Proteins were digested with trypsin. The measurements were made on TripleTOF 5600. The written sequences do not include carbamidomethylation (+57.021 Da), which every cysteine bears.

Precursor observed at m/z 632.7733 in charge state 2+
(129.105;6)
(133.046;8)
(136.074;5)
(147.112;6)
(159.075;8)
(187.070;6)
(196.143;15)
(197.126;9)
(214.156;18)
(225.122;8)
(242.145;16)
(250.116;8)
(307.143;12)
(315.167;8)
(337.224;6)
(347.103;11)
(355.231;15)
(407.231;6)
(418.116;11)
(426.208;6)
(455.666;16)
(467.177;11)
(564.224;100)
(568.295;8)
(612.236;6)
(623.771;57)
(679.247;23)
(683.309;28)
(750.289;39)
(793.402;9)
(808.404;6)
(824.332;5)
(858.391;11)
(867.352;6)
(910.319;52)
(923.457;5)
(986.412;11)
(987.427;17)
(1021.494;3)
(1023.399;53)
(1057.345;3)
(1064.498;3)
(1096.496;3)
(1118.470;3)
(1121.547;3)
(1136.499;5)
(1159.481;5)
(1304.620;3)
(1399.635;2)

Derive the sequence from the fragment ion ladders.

Precursor: m/z 632.7733; charge: 2+; neutral mass: 1263.532 Da.

y ions, from the C-terminus, starting at water plus a proton (19.018):
y1 147.112: +128.094 = K
y2 307.143: +160.031 = C(+57.02)
y3 467.177: +160.034 = C(+57.02)
y4 564.224: +97.047 = P
y5 679.247: +115.023 = D
y6 750.289: +71.042 = A
y7 910.319: +160.030 = C(+57.02)
y8 1023.399: +113.080 = L/I
y9 1136.499: +113.100 = L/I
Last y ion to whole peptide (MH+): 128.04 = Q

The sequence assigned to this spectrum is QLLCADPCCK, and its computed mass is 1263.541 Da. The masses do not tell L from I, so that choice is not read from the ladders.

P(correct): 90%
Peaks accounted for: 147.112: y1 | 159.075: int(AD-CO) | 187.070: int(AD) | 214.156: a2 | 225.122: b2-NH3 | 307.143: y2 | 337.224: b3-H2O | 347.103: int(CAD) | 355.231: b3 | 455.666: y7^2+ | 467.177: y3 | 564.224: y4 | 568.295: b5-H2O | 623.771: prec-H2O^2+ | 679.247: y5 | 683.309: b6-H2O | 750.289: y6 | 910.319: y7 | 1023.399: y8 | 1118.470: y9-H2O | 1136.499: y9